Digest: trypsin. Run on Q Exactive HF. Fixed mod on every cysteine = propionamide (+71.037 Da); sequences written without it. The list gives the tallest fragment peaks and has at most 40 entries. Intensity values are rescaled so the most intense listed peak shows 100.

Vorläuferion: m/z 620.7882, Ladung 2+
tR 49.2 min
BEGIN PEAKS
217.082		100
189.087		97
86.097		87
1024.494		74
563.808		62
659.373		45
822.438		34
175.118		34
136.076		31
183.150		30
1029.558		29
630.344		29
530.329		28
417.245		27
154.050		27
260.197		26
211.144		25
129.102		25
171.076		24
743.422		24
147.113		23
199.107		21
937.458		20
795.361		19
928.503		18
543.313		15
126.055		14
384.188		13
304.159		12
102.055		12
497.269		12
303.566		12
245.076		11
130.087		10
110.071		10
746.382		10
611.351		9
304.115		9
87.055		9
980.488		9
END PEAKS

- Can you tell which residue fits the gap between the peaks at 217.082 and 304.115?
  Gap: 87.033 | Match: serine (S) | Residue mass: 87.032

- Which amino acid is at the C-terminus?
  Arginine (R).

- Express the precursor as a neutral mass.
  With 1.00728 as the proton mass, (m/z − 1.00728) × 2 = 1239.562 Da.

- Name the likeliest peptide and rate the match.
  SESDYEILER
ID confidence: 99%

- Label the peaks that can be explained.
  y1 = 175.118, y2 = 304.159, y3 = 417.245, y4 = 530.329, y5 = 659.373, y6 = 822.438, y7 = 937.458, y8 = 1024.494, b2 = 217.082, b3 = 304.115, a2 = 189.087, imm. L/I = 86.097, imm. E = 102.055, imm. Y = 136.076
Likely interfering peptide: LPTGQISGPEIK (2+), giving y1 = 147.113, b2 = 211.144, y2 = 260.197, b5 = 497.269, y5 = 543.313, y6 = 630.344, y9 = 928.503, y10 = 1029.558